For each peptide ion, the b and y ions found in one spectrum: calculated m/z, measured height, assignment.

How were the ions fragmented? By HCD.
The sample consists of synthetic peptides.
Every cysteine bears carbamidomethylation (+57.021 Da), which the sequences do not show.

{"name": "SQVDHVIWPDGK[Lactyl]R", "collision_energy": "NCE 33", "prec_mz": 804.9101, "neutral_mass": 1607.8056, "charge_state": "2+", "masses": [943.500,432.257,830.416,644.336,666.321,216.098,567.252,1042.568,779.405,175.119,1179.627,1294.654,590.317,965.484,315.166,430.193,1393.722,547.283,647.831], "heights": [1.00,0.85,0.80,0.69,0.55,0.54,0.52,0.49,0.32,0.31,0.20,0.18,0.10,0.10,0.09,0.06,0.05,0.04,0.03], "ion": ["y7","y3","y6","y5","b6","b2","b5","y8","b7","y1","y9","y10","y9++","b8","b3","b4","y11","y4","y10++"]}

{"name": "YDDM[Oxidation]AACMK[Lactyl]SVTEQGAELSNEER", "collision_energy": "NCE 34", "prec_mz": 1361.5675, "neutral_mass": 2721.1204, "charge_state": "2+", "masses": [1362.613,394.124,1004.464,634.279,747.363,1132.523,1548.714,175.119,876.406,1261.566,304.162,547.247,433.204,947.443,1461.682,1748.830], "heights": [1.00,0.96,0.90,0.80,0.65,0.55,0.48,0.47,0.44,0.43,0.39,0.26,0.21,0.19,0.15,0.14], "ion": ["y12","b3","y9","y5","y6","y10","y14","y1","y7","y11","y2","y4","y3","y8","y13","y15"]}

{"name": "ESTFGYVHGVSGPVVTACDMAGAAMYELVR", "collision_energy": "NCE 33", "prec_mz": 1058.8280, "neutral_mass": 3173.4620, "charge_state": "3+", "masses": [1009.514,1080.551,881.455,1211.591,1486.649,1326.618,810.418,952.492,1077.500,175.119,1417.675,1516.743,1658.734,679.377,1557.686,1221.553,387.271,1164.532,516.314,978.432,921.410,274.187,709.341,1049.492,1617.791,1688.828,1147.514,1757.802,659.807,809.399,318.130,1318.606,611.280,685.283,784.351,1196.066,758.875,217.082,1245.601], "heights": [1.00,0.59,0.39,0.28,0.28,0.25,0.24,0.22,0.20,0.19,0.18,0.17,0.15,0.15,0.14,0.12,0.10,0.08,0.07,0.07,0.06,0.06,0.05,0.05,0.05,0.04,0.04,0.03,0.03,0.03,0.03,0.03,0.02,0.02,0.02,0.02,0.02,0.02,0.01], "ion": ["y9","y10","y7","y11","y13","y12","y6","y8","b10","y1","b14","b15","y15","y5","y14","b12","y3","b11","y4","b9","b8","y2","b14++","y20++","b16","b17","b23++","y16","b13++","b16++","b3","b13","b12++","b6","b7","y23++","b15++","b2","y24++"]}

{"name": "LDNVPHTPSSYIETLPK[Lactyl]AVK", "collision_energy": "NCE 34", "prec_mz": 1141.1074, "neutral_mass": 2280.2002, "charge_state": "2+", "masses": [614.387,343.161,1504.826,777.389,229.118,317.218,147.113,246.181,676.341,874.442,828.519,1211.569,442.230,1839.985,957.562,517.334], "heights": [1.00,0.48,0.35,0.33,0.20,0.19,0.17,0.14,0.13,0.11,0.10,0.10,0.10,0.08,0.07,0.07], "ion": ["y5","b3","y13","b7","b2","y3","y1","y2","b6","b8","y7","b11","b4","y16","y8","y4"]}

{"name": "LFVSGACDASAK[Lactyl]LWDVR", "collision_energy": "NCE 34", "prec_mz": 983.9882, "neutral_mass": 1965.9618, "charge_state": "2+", "masses": [274.187,261.160,1046.563,1117.600,175.119,1578.762,1232.627,688.378,575.294,959.531,888.494,389.214,1520.716,360.228], "heights": [1.00,0.68,0.36,0.34,0.26,0.24,0.23,0.22,0.19,0.19,0.19,0.16,0.13,0.06], "ion": ["y2","b2","y8","y9","y1","b14","y10","y5","y4","y7","y6","y3","y13","b3"]}

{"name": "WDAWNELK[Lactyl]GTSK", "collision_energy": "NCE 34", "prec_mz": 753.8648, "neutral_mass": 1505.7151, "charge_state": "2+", "masses": [392.214,302.114,948.500,373.151,234.145,592.330,147.113,705.414,335.193,834.457], "heights": [1.00,0.93,0.79,0.78,0.58,0.49,0.49,0.32,0.22,0.18], "ion": ["y4","b2","y8","b3","y2","y5","y1","y6","y3","y7"]}